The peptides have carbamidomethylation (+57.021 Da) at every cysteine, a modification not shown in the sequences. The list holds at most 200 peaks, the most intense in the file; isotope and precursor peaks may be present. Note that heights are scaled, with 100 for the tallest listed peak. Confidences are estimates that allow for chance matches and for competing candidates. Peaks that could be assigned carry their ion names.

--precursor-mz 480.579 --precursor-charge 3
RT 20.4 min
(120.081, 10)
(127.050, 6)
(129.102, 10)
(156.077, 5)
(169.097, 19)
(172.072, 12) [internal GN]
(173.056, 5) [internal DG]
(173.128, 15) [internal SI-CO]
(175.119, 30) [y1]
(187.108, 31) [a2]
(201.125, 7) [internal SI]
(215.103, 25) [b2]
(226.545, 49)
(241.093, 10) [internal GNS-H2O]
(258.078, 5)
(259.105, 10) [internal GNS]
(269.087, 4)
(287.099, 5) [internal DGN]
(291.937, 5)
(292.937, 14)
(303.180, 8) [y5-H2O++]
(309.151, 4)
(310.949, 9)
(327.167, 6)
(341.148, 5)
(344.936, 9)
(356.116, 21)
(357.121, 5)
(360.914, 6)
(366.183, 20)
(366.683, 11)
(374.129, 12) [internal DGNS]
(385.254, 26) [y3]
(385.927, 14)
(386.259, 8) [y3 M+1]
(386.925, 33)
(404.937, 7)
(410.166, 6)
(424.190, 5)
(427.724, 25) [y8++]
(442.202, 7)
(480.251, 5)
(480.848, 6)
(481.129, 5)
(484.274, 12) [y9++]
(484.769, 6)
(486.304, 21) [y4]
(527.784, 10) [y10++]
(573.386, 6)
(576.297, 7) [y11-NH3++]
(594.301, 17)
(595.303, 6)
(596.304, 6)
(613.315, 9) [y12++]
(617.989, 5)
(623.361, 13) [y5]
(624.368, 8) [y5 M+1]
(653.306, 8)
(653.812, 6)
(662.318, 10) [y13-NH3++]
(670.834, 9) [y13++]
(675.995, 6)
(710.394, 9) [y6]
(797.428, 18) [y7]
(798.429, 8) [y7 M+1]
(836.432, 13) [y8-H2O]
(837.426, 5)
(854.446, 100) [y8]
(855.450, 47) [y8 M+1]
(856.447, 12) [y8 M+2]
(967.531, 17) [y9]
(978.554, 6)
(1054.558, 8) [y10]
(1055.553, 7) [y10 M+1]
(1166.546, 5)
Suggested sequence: VDGNSIGSSHTPIR
Est. probability: 99%
Bonds covered: 11 of 13
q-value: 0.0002
Order not shown by the fragments: G3-N4, P12-I13

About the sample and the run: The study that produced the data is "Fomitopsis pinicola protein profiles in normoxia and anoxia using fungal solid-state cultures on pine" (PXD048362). Taxonomy: Fomitopsis pinicola. The enzyme used for digestion was trypsin. Spectra from Orbitrap Exploris 480.